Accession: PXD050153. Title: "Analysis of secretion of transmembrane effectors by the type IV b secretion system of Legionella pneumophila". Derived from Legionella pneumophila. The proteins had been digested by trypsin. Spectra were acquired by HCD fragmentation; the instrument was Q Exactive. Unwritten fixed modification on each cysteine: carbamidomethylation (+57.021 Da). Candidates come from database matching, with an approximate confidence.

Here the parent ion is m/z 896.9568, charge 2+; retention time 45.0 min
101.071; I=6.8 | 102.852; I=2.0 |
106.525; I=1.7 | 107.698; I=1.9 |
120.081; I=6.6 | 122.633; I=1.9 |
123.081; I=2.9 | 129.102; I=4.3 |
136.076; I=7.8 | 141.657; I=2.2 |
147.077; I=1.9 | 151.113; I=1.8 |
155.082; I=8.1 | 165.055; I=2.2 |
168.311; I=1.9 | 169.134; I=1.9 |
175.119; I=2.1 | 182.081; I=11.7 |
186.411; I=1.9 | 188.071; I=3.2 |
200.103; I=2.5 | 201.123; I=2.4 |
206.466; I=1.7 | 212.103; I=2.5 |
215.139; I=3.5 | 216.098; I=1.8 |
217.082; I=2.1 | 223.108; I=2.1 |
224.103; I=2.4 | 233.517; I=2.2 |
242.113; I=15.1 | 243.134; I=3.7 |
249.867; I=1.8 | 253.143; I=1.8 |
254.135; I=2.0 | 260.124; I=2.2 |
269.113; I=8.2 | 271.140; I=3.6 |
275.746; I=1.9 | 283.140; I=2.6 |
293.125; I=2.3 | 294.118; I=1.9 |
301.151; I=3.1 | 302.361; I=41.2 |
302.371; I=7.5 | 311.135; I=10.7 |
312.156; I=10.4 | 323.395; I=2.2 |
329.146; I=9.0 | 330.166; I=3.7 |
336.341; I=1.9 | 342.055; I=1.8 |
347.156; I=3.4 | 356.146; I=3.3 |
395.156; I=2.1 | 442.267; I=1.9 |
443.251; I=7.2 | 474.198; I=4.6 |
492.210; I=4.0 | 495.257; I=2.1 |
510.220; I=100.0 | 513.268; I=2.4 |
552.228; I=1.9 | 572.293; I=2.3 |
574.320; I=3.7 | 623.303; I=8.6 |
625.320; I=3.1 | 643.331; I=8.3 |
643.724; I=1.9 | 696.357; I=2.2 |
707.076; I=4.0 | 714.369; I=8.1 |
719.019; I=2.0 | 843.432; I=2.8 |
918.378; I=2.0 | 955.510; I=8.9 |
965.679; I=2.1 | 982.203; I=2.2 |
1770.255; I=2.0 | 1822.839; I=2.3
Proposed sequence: DTIIEAAQLSQIPGSSY (prob. 0.99)
Monoisotopic mass: 1791.8891 Da
Explained intensity: 60%
Cleavages seen: 12 of 16
Measured neutral mass: 1791.899 Da
Specificity: one end was not made by the enzyme
Stretches of unproven order: D1-T2, Q8-L9, S10-Q11, P13-G14
Assigned peaks: imm Q = 101.071, imm Y = 136.076, PG internal = 155.082, y1 = 182.081, AQ internal = 200.103, LS internal = 201.123, TI internal = 215.139, SQ internal = 216.098, b2 = 217.082, PGS-18 internal = 224.103, PGS internal = 242.113, IE internal = 243.134, y2 = 269.113, AAQ internal = 271.140, b3-18 = 312.156, PGSS internal = 329.146, b3 = 330.166, y3 = 356.146, y4-18 = 395.156, LSQI internal = 442.267, b4 = 443.251, y5-18 = 492.210, y5 = 510.220, b5 = 572.293, y6 = 623.303, b6-18 = 625.320, b6 = 643.331, b7-18 = 696.357, b7 = 714.369, b9 = 955.510